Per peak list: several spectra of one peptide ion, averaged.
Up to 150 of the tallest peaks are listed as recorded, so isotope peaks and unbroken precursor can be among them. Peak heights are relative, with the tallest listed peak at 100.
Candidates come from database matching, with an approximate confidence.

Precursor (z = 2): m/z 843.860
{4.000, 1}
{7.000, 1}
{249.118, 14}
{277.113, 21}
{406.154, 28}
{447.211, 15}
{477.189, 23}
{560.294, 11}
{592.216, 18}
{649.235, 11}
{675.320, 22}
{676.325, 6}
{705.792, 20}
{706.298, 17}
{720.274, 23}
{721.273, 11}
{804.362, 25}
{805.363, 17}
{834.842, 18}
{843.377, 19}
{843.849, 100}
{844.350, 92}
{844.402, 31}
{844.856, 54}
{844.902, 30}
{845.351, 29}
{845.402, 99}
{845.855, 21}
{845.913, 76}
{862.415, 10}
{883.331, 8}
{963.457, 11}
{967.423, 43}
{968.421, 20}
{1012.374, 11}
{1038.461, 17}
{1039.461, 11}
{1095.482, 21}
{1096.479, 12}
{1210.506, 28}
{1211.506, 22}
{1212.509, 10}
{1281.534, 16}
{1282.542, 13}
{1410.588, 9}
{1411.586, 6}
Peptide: FEEAN[Deamidated]GAYEDLDQGK, 99%
Modifications: deamidation on N5
Molecular formula: C72H103N17O30
Explained intensity: 74%
Bond coverage: 10 of 14
Residues whose order the peaks leave open: F1-E2, D12-K15
Assignments: 249.118 a2; 277.113 b2; 406.154 b3; 447.211 y4; 477.189 b4; 560.294 y5; 592.216 b5; 649.235 b6; 675.320 y6; 676.325 y6 iso1; 705.792 y13²⁺; 706.298 y13²⁺ iso1; 720.274 b7; 721.273 b7 iso1; 804.362 y7; 805.363 y7 iso1; 834.842 parent-H2O²⁺; 843.849 parent²⁺; 844.350 parent²⁺ iso1; 844.856 parent²⁺ iso2; 845.351 parent²⁺ iso3; 883.331 b8; 967.423 y8; 968.421 y8 iso1; 1012.374 b9; 1038.461 y9; 1039.461 y9 iso1; 1095.482 y10; 1096.479 y10 iso1; 1210.506 y11; 1211.506 y11 iso1; 1212.509 y11 iso2; 1281.534 y12; 1282.542 y12 iso1; 1410.588 y13; 1411.586 y13 iso1

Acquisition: The sample analysed here came from Zea mays. Fragmented by CID.